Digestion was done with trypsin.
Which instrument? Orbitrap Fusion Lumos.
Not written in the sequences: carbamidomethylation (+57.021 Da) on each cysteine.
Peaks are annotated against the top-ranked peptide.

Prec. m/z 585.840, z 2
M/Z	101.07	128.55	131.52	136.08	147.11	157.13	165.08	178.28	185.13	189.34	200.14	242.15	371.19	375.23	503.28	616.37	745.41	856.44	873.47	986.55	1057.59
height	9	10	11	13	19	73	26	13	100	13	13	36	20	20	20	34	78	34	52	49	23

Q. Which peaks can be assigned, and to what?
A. 185.13 b2, 745.41 y6, 157.13 a2, 873.47 y7, 986.55 y8, 242.15 int(LQ), 616.37 y5, 856.44 y7-NH3, 1057.59 y9, 371.19 int(LQE), 503.28 y4, 375.23 y3, 147.11 y1, 101.07 immonium Q

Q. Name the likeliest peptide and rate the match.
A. LALQELQVEK
How sure: 0.99

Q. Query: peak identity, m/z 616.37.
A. m/z 616.37 = y5; the last 5 residues (LQVEK), charge 1+.